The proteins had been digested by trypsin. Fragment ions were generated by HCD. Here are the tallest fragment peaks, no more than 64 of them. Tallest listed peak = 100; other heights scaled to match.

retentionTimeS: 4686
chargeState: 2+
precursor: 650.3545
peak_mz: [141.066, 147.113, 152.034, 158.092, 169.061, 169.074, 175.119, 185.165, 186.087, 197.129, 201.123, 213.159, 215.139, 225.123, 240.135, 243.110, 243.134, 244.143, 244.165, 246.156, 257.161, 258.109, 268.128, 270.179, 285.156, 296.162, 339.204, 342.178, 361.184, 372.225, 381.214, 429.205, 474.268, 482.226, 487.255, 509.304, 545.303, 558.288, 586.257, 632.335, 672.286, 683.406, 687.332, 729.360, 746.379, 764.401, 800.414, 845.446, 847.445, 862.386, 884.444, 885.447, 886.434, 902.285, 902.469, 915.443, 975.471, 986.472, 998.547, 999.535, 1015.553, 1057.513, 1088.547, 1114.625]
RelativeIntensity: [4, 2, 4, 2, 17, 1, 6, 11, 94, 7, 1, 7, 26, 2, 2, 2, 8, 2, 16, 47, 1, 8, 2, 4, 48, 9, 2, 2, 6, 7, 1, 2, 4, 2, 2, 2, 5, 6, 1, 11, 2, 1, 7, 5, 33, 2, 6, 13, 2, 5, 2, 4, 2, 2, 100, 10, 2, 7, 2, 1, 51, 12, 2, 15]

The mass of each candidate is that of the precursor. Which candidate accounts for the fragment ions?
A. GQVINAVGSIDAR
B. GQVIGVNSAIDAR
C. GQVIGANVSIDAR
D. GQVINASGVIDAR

B, i.e. GQVIGVNSAIDAR. Matched fragment ions of the b and y series: 9 for A, 13 for B, 10 for C and 9 for D.

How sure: 99%
Interpreted peaks: 158.092: a2 | 169.061: b2-17 | 175.119: y1 | 185.165: int VI-28 | 186.087: b2 | 213.159: int VI | 246.156: y2 | 257.161: a3 | 268.128: b3-17 | 270.179: int VIG | 285.156: b3 | 361.184: y3 | 381.214: b4-17 | 474.268: y4 | 545.303: y5 | 632.335: y6 | 746.379: y7 | 845.446: y8 | 885.447: y9-17 | 902.469: y9 | 1015.553: y10 | 1114.625: y11